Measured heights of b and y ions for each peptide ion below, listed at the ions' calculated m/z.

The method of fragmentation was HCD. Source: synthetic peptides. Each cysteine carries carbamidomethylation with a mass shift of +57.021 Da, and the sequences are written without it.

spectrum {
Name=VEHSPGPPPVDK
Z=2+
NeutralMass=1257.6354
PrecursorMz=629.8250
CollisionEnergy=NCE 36
|mass/charge|norm. int.|annotation|
|---|---|---|
|147.113|175|y(1)|
|229.118|41|b(2)|
|262.140|340|y(2)|
|352.672|87|b(7)++|
|361.208|36|y(3)|
|366.177|563|b(3)|
|401.198|187|b(8)++|
|403.724|35|y(8)++|
|449.725|28|b(9)++|
|453.209|269|b(4)|
|458.261|232|y(4)|
|515.769|96|y(10)++|
|555.314|570|y(5)|
|607.283|139|b(6)|
|652.366|667|y(6)|
|704.336|70|b(7)|
|709.388|408|y(7)|
|801.389|42|b(8)|
|806.441|1000|y(8)|
|893.473|351|y(9)|
|1030.532|68|y(10)|
|1112.537|28|b(11)|
}

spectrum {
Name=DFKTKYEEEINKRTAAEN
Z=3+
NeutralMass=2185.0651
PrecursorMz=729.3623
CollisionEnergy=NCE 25
|mass/charge|norm. int.|annotation|
|---|---|---|
|133.061|271|y(1)|
|262.103|55|y(2)|
|263.103|67|b(2)|
|333.140|25|y(3)|
|391.198|74|b(3)|
|452.236|46|y(8)++|
|492.245|117|b(4)|
|508.778|146|y(9)++|
|521.248|43|b(8)++|
|573.299|166|y(10)++|
|585.769|57|b(9)++|
|620.340|43|b(5)|
|637.820|105|y(11)++|
|661.326|96|y(6)|
|699.333|57|b(11)++|
|702.342|68|y(12)++|
|763.380|42|b(12)++|
|783.873|234|y(13)++|
|789.421|77|y(7)|
|841.431|70|b(13)++|
|847.921|327|y(14)++|
|898.445|1000|y(15)++|
|903.464|145|y(8)|
|912.446|38|b(7)|
|927.473|75|b(15)++|
|962.492|287|y(16)++|
|962.992|349|b(16)++|
|1027.513|363|b(17)++|
|1041.489|47|b(8)|
|1170.531|49|b(9)|
}

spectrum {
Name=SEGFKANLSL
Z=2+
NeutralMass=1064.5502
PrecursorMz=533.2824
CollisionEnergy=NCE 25
|mass/charge|norm. int.|annotation|
|---|---|---|
|132.102|469|y(1)|
|217.082|941|b(2)|
|219.134|1000|y(2)|
|274.103|108|b(3)|
|332.218|45|y(3)|
|367.677|32|b(7)++|
|421.172|78|b(4)|
|424.219|239|b(8)++|
|425.245|11|y(8)++|
|446.261|11|y(4)|
|467.735|409|b(9)++|
|489.766|19|y(9)++|
|517.298|14|y(5)|
|549.267|19|b(5)|
|620.304|29|b(6)|
|645.393|96|y(6)|
|734.347|154|b(7)|
|792.461|46|y(7)|
|847.431|642|b(8)|
|849.483|689|y(8)|
|934.463|283|b(9)|
|978.525|4|y(9)|
}

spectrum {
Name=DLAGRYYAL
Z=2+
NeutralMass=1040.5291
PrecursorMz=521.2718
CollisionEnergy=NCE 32
|mass/charge|norm. int.|annotation|
|---|---|---|
|132.102|197|y(1)|
|203.139|115|y(2)|
|229.118|246|b(2)|
|300.155|20|b(3)|
|366.202|6|y(3)|
|407.216|3|y(7)++|
|513.278|59|b(5)|
|529.266|3|y(4)|
|676.341|75|b(6)|
|685.367|17|y(5)|
|742.388|316|y(6)|
|813.425|1000|y(7)|
|839.405|172|b(7)|
|910.442|158|b(8)|
|926.509|5|y(8)|
}

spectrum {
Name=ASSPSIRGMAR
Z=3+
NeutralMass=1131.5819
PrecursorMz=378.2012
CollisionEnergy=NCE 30
|mass/charge|norm. int.|annotation|
|---|---|---|
|159.076|112|b(2)|
|175.119|277|y(1)|
|246.156|26|y(2)|
|295.663|18|y(5)++|
|352.205|89|y(6)++|
|377.197|12|y(3)|
|395.721|337|y(7)++|
|434.218|128|y(4)|
|444.248|913|y(8)++|
|479.742|38|b(10)++|
|487.764|1000|y(9)++|
|531.280|915|y(10)++|
|887.440|10|b(9)|
}

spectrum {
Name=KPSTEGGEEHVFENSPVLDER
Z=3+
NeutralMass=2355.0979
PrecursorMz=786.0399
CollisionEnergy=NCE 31
|mass/charge|norm. int.|annotation|
|---|---|---|
|157.097|80|b(3)++|
|175.119|271|y(1)|
|226.155|234|b(2)|
|304.162|822|y(2)|
|313.187|47|b(3)|
|526.736|1000|b(10)++|
|532.273|105|y(4)|
|543.277|61|b(5)|
|576.270|371|b(11)++|
|649.804|133|b(12)++|
|714.326|151|b(13)++|
|721.357|84|y(12)++|
|728.394|416|y(6)|
|771.347|89|b(14)++|
|814.863|147|b(15)++|
|815.426|218|y(7)|
|863.389|52|b(16)++|
|907.421|81|y(16)++|
|915.405|392|b(9)|
|929.469|357|y(8)|
|1052.464|164|b(10)|
|1058.511|427|y(9)|
|1065.982|116|y(19)++|
|1114.509|294|y(20)++|
|1151.533|80|b(11)|
|1205.580|849|y(10)|
|1304.648|169|y(11)|
}

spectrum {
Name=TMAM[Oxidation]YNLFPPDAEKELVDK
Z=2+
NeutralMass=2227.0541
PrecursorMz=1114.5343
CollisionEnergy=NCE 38
|mass/charge|norm. int.|annotation|
|---|---|---|
|147.113|206|y(1)|
|233.095|729|b(2)|
|262.140|542|y(2)|
|304.133|1000|b(3)|
|361.208|193|y(3)|
|451.168|437|b(4)|
|474.292|164|y(4)|
|603.335|185|y(5)|
|728.274|72|b(6)|
|731.430|256|y(6)|
|860.472|89|y(7)|
|931.509|214|y(8)|
|998.490|169|y(17)++|
|1143.589|216|y(10)|
|1240.642|978|y(11)|
|1387.710|80|y(12)|
}

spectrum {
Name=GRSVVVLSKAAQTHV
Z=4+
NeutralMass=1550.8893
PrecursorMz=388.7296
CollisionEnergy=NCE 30
|mass/charge|norm. int.|annotation|
|---|---|---|
|118.086|146|y(1)|
|214.130|132|b(2)|
|255.145|243|y(2)|
|301.162|210|b(3)|
|356.193|127|y(3)|
|377.714|191|y(7)++|
|400.230|830|b(4)|
|421.230|311|y(8)++|
|477.772|485|y(9)++|
|484.251|55|y(4)|
|499.299|1000|b(5)|
|527.306|190|y(10)++|
|555.289|177|y(5)|
|598.367|149|b(6)|
|626.326|483|y(6)|
|754.421|107|y(7)|
|841.453|230|y(8)|
}

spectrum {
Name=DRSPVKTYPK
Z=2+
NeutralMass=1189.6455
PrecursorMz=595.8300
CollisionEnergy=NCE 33
|mass/charge|norm. int.|annotation|
|---|---|---|
|147.113|209|y(1)|
|244.166|1000|y(2)|
|359.167|49|b(3)|
|407.229|102|y(3)|
|474.251|70|b(8)++|
|508.277|52|y(4)|
|538.317|314|y(9)++|
|555.289|81|b(5)|
|683.383|100|b(6)|
|784.431|83|b(7)|
|947.495|429|b(8)|
}

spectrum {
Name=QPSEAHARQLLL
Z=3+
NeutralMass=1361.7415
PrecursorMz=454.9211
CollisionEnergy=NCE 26
|mass/charge|norm. int.|annotation|
|---|---|---|
|132.102|1000|y(1)|
|245.186|199|y(2)|
|425.767|99|y(7)++|
|461.285|181|y(8)++|
|525.806|83|y(9)++|
|559.789|40|b(10)++|
|569.322|523|y(10)++|
|616.331|110|b(11)++|
|617.849|124|y(11)++|
|642.430|59|y(5)|
|713.467|238|y(6)|
|850.526|29|y(7)|
}

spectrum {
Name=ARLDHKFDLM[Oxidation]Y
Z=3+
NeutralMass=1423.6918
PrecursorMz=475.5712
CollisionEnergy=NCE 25
|mass/charge|norm. int.|annotation|
|---|---|---|
|182.081|606|y(1)|
|228.146|14|b(2)|
|297.161|71|b(5)++|
|329.117|84|y(2)|
|341.230|8|b(3)|
|361.209|140|b(6)++|
|434.743|40|b(7)++|
|442.201|17|y(3)|
|456.257|397|b(4)|
|485.229|35|y(7)++|
|492.257|192|b(8)++|
|548.799|635|b(9)++|
|593.315|119|b(5)|
|622.316|1000|b(10)++|
|704.296|9|y(5)|
|721.410|12|b(6)|
|832.391|16|y(6)|
|983.506|10|b(8)|
}

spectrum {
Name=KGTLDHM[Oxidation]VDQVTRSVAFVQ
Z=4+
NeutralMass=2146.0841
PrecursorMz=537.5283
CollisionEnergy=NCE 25
|mass/charge|norm. int.|annotation|
|---|---|---|
|147.076|1000|y(1)|
|246.145|134|y(2)|
|400.192|21|b(7)++|
|449.726|21|b(8)++|
|507.240|37|b(9)++|
|515.282|14|b(5)|
|528.931|30|b(14)+++|
|561.954|91|b(15)+++|
|571.269|24|b(10)++|
|585.633|796|b(16)+++|
|620.803|17|b(11)++|
|625.330|96|y(11)++|
|634.656|373|b(17)+++|
|652.341|14|b(6)|
|667.679|104|b(18)+++|
|749.378|12|b(13)++|
|792.894|11|b(14)++|
|842.428|34|b(15)++|
|877.946|757|b(16)++|
|951.481|825|b(17)++|
}

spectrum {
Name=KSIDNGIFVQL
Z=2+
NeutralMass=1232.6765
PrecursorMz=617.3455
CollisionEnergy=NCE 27
|mass/charge|norm. int.|annotation|
|---|---|---|
|132.102|111|y(1)|
|216.134|4|b(2)|
|260.160|387|y(2)|
|329.218|15|b(3)|
|359.229|66|y(3)|
|364.701|47|b(7)++|
|438.235|123|b(8)++|
|444.245|32|b(4)|
|487.769|93|b(9)++|
|506.297|34|y(4)|
|551.798|46|b(10)++|
|558.288|21|b(5)|
|615.310|62|b(6)|
|676.403|14|y(6)|
|728.394|521|b(7)|
|875.462|1000|b(8)|
|974.531|768|b(9)|
|1102.589|173|b(10)|
}

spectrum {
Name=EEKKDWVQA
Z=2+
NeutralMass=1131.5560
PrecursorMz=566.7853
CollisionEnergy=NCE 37
|mass/charge|norm. int.|annotation|
|---|---|---|
|159.095|1000|immonium W|
|218.114|834|y(2)|
|259.092|151|b(2)|
|317.182|59|y(3)|
|458.232|127|b(7)++|
|515.282|95|b(4)|
|522.261|105|b(8)++|
|630.309|178|b(5)|
|746.383|115|y(6)|
|816.389|254|b(6)|
|874.478|168|y(7)|
|915.457|291|b(7)|
}